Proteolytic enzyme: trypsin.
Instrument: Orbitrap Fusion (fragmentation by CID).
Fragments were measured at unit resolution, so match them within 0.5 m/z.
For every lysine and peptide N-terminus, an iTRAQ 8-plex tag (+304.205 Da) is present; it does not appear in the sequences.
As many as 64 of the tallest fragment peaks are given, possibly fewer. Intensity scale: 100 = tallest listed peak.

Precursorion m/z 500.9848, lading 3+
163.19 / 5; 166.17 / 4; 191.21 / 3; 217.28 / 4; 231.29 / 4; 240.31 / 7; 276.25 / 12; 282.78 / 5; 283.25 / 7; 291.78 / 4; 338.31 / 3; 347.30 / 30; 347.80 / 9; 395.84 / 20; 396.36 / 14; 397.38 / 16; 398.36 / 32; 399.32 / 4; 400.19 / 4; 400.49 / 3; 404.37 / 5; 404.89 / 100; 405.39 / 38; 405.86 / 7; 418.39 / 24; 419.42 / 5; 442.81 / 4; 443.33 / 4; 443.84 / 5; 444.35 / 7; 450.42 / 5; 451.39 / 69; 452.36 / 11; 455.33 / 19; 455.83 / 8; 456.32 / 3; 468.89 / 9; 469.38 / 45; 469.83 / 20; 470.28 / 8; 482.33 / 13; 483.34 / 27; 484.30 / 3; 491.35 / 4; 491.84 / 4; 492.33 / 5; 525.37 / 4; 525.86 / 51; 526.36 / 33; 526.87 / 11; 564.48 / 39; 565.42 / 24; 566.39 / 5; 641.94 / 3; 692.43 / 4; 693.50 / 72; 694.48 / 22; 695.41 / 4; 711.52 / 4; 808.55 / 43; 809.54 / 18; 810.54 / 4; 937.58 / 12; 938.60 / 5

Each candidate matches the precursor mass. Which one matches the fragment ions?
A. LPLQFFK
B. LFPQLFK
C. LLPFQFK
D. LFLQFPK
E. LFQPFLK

Choose E, LFQPFLK.

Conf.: near certain, 99%
Ions assigned: y2 2+ at 282.78, b4 2+ at 395.84, y4 2+ at 404.89, b1 at 418.39, b1 M+1 at 419.42, y1 at 451.39, y1 M+1 at 452.36, y5 2+ at 468.89, b6 2+ at 525.86, y2 at 564.48, b3 at 693.50, y3 at 711.52, y4 at 808.55, y4 M+1 at 809.54, b5 at 937.58, b5 M+1 at 938.60